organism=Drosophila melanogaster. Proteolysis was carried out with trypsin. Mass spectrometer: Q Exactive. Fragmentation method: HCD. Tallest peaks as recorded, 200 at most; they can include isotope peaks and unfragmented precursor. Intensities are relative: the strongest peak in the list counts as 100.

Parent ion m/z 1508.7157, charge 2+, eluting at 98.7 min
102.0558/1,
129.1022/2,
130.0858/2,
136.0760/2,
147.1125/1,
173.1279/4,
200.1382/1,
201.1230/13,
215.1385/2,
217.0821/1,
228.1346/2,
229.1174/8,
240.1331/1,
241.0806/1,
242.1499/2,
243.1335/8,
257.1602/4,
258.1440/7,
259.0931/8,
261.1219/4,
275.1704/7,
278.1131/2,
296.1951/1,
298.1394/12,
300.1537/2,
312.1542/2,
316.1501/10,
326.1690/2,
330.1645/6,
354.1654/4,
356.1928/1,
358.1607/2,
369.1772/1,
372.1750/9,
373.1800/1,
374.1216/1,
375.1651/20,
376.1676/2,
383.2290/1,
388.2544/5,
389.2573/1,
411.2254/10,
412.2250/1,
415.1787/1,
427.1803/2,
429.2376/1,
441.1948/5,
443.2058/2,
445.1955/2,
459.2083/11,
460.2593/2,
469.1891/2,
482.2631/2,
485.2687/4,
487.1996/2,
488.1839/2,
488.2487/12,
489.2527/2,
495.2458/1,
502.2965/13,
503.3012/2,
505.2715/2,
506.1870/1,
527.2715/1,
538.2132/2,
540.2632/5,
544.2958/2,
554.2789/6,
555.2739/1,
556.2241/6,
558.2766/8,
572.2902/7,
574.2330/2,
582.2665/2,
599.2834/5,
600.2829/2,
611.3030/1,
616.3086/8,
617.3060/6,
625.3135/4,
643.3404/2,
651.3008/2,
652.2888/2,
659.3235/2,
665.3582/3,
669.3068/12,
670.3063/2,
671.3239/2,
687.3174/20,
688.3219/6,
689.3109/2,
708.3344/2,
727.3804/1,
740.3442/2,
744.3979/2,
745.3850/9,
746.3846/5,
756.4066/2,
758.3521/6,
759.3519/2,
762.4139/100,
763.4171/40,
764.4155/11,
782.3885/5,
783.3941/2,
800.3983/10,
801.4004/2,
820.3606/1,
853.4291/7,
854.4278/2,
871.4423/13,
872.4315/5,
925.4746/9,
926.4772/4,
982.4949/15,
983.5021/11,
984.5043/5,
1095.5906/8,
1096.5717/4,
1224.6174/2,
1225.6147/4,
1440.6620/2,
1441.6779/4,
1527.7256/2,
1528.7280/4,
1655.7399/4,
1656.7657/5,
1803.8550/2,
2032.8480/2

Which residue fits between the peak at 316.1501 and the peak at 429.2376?
The gap equals 113.0875 and corresponds to leucine or isoleucine (L/I), which has a residue mass of 113.0841.

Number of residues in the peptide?
27 amino acid residues.

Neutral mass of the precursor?
3015.417 Da, from (m/z − 1.00728) × 2.

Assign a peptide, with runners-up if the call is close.
DLSLEEIALDDFGASSEELGYPYNLQK
Confidence in the match: near certain, 99%

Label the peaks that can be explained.
y6+ = 762.4139; y6+ 13C = 763.4171; PYN internal = 375.1651; b6+ = 687.3174; y8+ = 982.4949; a2+ = 201.1230; y4+ = 502.2965; b8+ = 871.4423; PYNL internal = 488.2487; b6-H2O+ = 669.3068; b3-H2O+ = 298.1394; SLEE internal = 459.2083; y6+ 13C2 = 764.4155; y8+ 13C = 983.5021; b4-H2O+ = 411.2254; b7+ = 800.3983; b3+ = 316.1501; LEE internal = 372.1750; y6-NH3+ = 745.3850; y7+ = 925.4746; b5+ = 558.2766; y9+ = 1095.5906; b2+ = 229.1174; LE internal = 243.1335; EE internal = 259.0931; PYNLQ internal = 616.3086; b8-H2O+ = 853.4291; y2-NH3+ = 258.1440; y2+ = 275.1704; b6+ 13C = 688.3219; SLE internal = 330.1645; y3+ = 388.2544; b7-H2O+ = 782.3885; y8+ 13C2 = 984.5043; y6-NH3+ 13C = 746.3846; b5-H2O+ = 540.2632; y2-H2O+ = 257.1602; LEE-H2O internal = 354.1654; y7+ 13C = 926.4772; y4-NH3+ = 485.2687; YP internal = 261.1219; y5+ = 665.3582; y10+ = 1224.6174; y1-H2O+ = 129.1022; SLE-H2O internal = 312.1542; PYN internal 13C = 376.1676; a6+ = 659.3235; b7+ 13C = 801.4004; LE-CO internal = 215.1385; PYNL internal 13C = 489.2527; y13+ = 1527.7256; YN internal = 278.1131; b8-H2O+ 13C = 854.4278; y4+ 13C = 503.3012; imm Y = 136.0760; b7-H2O+ 13C = 783.3941; b6-H2O+ 13C = 670.3063; ALD internal = 300.1537; y1-NH3+ = 130.0858; LQ internal = 242.1499; NL internal = 228.1346; b4+ = 429.2376; NLQ internal = 356.1928; y3+ 13C = 389.2573; y1+ = 147.1125; NL-CO internal = 200.1382; b4-H2O+ 13C = 412.2250; ALDD internal = 415.1787; imm E = 102.0558; LEE internal 13C = 373.1800; EE-H2O internal = 241.0806; SE internal = 217.0821

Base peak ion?
The ion y6+ accounts for m/z 762.4139: the last 6 residues (PYNLQK), charge 1+.

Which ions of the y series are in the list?
y1, y2, y3, y4, y5, y6, y7, y8, y9, y10 and y13.